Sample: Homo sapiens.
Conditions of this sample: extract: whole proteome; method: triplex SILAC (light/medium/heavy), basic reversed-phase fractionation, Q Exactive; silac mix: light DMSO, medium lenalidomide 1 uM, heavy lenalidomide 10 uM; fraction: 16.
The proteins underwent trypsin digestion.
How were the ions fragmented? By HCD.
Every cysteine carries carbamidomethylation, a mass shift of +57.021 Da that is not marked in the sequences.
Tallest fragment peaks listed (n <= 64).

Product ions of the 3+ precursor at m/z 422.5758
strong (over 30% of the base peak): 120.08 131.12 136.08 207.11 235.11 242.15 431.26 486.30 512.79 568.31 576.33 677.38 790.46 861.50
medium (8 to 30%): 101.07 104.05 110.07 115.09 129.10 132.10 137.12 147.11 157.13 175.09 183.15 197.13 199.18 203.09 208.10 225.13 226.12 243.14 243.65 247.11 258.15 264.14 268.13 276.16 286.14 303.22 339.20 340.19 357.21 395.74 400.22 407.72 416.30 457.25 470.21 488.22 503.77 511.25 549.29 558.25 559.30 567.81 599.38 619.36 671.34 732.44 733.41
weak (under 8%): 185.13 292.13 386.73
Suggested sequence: LQYALTCLRK [99%]
Mods: only the fixed ones
Molecular formula: C56H96N16O15S
Theoretical neutral mass: 1264.6962 Da
Bonds covered: 8 of 9
Measured neutral mass: 1264.706 Da
Explained peaks: y(1) (147.11), y(2) (303.22), y(3) (416.30), y(4) (576.33), y(5) (677.38), y(5) 2+ (339.20), y(6) (790.46), y(6) 2+ (395.74), y(7) (861.50), y(7) 2+ (431.26), y(8) 2+ (512.79), b(2) (242.15), y(1)-H2O (129.10), y(6)-H2O 2+ (386.73), y(9)-H2O 2+ (567.81), y(9)-NH3 2+ (568.31), b(2)-NH3 (225.13), internal AL-CO (157.13), internal AL (185.13), internal YA-CO (207.11), internal YA (235.11), imm(Q) (101.07), imm(Y) (136.08)